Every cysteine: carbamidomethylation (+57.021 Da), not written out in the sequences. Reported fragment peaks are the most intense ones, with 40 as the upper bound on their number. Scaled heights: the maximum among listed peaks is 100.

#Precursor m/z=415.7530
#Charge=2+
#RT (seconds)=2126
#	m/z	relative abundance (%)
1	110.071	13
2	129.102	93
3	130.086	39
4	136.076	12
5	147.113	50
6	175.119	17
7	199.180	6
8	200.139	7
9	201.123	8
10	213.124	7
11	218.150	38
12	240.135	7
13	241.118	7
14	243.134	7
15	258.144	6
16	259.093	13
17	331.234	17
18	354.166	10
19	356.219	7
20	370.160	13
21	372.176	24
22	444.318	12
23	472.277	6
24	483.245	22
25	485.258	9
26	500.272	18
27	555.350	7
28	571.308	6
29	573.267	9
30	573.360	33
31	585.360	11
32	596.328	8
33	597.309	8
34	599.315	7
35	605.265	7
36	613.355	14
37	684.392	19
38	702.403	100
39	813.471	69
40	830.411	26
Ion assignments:
m/z 147.113: y1 +K
m/z 218.150: y2 +A
m/z 331.234: y3 +L
m/z 444.318: y4 +L
m/z 573.360: y5 +E
m/z 702.403: y6 +E
m/z 258.144: b2 +KE
m/z 500.272: b4 +EL
m/z 613.355: b5 +L
m/z 684.392: b6 +A
m/z 129.102: y1-H2O
m/z 130.086: y1-NH3
m/z 200.139: y2-H2O
m/z 201.123: y2-NH3
m/z 555.350: y5-H2O
m/z 240.135: b2-H2O
m/z 241.118: b2-NH3
m/z 370.160: b3-NH3
m/z 483.245: b4-NH3
m/z 596.328: b5-NH3
m/z 472.277: a4
m/z 585.360: a5
m/z 243.134: EL internal
m/z 259.093: EE internal
m/z 354.166: EEL-H2O internal
m/z 356.219: ELL internal
m/z 372.176: EEL internal
m/z 485.258: EELL internal
Likeliest peptide: KEELLAK
Estimated confidence: almost certain, 99%
Chemical formula: C37H67N9O12 | Monoisotopic mass: 829.4909 Da | Precursor mass error: +0.6 ppm | Share of listed intensity explained: 76% | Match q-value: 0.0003 | Order not fixed by the main ion series: none

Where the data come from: Cleaved with trypsin. Data were collected on Orbitrap Exploris 480.